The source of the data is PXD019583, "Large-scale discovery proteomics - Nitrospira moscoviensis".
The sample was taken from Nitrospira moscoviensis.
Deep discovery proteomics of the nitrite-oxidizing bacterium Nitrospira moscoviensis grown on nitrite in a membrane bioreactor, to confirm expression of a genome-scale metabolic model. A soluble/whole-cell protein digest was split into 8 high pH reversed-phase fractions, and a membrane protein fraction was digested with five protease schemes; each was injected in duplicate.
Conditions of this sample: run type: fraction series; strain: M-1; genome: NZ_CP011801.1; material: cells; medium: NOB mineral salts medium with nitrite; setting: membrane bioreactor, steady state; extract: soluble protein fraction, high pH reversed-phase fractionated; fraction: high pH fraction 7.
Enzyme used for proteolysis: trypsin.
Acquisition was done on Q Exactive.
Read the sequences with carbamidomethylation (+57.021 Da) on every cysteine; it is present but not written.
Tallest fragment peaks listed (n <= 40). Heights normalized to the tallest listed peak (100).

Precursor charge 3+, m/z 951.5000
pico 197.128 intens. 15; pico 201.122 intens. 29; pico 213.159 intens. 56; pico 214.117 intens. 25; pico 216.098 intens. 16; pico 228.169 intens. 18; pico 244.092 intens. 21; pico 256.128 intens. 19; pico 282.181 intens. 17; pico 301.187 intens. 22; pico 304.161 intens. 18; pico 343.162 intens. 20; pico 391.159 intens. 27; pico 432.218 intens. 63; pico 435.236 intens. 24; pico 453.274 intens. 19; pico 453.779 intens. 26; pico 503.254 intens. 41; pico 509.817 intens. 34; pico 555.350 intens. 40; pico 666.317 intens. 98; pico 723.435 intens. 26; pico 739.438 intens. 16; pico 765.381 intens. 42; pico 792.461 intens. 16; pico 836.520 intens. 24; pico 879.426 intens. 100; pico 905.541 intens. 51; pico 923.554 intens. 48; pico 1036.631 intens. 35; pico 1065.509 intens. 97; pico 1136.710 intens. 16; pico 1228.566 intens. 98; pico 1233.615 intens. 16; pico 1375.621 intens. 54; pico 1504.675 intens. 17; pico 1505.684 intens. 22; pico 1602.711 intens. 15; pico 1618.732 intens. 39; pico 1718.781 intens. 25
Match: LVVKDPALSLVVNEFYWNVYAGAER [99%]
Monoisotopic mass: 2851.4909 Da
Share of listed intensity explained: 86%
Bond coverage: 17 of 24
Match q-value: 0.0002
Protein: Uncharacterized protein (NITMOv2_4591, A0A0K2GJ39)
Protein positions: 344-368
Precursor neutral mass: 2851.478 Da
Stretches of unproven order: L1-V2, V3-D5, P6-A7, G22-A23, E24-R25
Assignments:
- 201.12: internal LS
- 213.16: b2
- 214.12: internal VN
- 216.10: internal NE-CO
- 228.17: internal VK
- 244.09: internal NE
- 282.18: internal PAL
- 304.16: y2
- 343.16: internal VNE
- 391.16: internal NEF
- 432.22: y4
- 453.27: b9-H2O++
- 503.25: y5
- 509.82: b10-H2O++
- 555.35: b5
- 666.32: y6
- 723.44: b7
- 739.44: b14++
- 765.38: y7
- 836.52: b8
- 879.43: y8
- 905.54: b9-H2O
- 923.55: b9
- 1036.63: b10
- 1065.51: y9
- 1228.57: y10
- 1375.62: y11
- 1504.68: y12
- 1505.68: y12 M+1
- 1618.73: y13